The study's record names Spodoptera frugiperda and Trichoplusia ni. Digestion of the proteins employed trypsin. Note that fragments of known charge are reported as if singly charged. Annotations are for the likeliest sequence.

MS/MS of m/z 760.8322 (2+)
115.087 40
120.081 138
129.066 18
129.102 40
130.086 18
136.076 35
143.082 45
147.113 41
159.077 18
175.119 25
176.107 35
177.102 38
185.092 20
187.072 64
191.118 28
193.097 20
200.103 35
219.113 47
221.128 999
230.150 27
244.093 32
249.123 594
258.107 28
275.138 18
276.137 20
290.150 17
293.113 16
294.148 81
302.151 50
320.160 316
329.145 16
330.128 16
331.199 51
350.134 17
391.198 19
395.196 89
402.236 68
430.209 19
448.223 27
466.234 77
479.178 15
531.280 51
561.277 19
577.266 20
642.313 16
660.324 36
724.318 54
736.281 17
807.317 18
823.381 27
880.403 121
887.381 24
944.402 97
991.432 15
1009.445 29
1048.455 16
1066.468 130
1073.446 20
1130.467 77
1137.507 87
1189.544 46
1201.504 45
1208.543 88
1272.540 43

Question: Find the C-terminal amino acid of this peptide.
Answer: Residue: lysine (K).

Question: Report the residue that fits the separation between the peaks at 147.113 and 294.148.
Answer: The difference is 147.035, which corresponds to methionine (M) with oxidation, residue mass 147.035.

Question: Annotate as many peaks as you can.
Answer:
- y1 +K, 147.113
- y2 +M[Oxidation], 294.148
- y3 +T, 395.196
- y4 +A, 466.234
- y6 +EE, 724.318
- y7 +Y, 887.381
- y8 +G, 944.402
- y9 +E, 1073.446
- y10 +G, 1130.467
- y11 +A, 1201.504
- y12 +A, 1272.540
- b2 +TF, 249.123
- b3 +A, 320.160
- b4 +A, 391.198
- b5 +G, 448.223
- b6 +E, 577.266
- y1-18, 129.102
- y1-17, 130.086
- y2-64, 230.150
- y2-18, 276.137
- y3-64, 331.199
- y4-64, 402.236
- y5-64, 531.280
- y6-64, 660.324
- y7-64, 823.381
- y8-64, 880.403
- y9-64, 1009.445
- y10-64, 1066.468
- y11-64, 1137.507
- y12-64, 1208.543
- b3-18, 302.151
- b5-18, 430.209
- a2, 221.128
- internal AA-28, 115.087
- internal AG, 129.066
- internal AA, 143.082
- internal GE-28, 159.077
- internal GE, 187.072
- internal FA-28, 191.118
- internal AAG, 200.103
- internal FA, 219.113
- internal GEG, 244.093
- internal AGE, 258.107
- internal FAA, 290.150
- internal YE, 293.113
- internal AAGE, 329.145
- internal EEA, 330.128
- internal EGY, 350.134
- internal EGYE, 479.178
- immonium F, 120.081
- immonium Y, 136.076

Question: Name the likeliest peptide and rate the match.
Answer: TFAAGEGYEEATM[Oxidation]K
Probability: 99%

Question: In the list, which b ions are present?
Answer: b2, b3, b4, b5 and b6.

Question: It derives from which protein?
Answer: non-specific serine/threonine protein kinase (LOC118277583, A0A9R0DGG8, Spodoptera frugiperda), residues 361 to 374.

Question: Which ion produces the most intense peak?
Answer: m/z 221.128 = a2; the first 2 residues (TF), charge 1+, minus CO.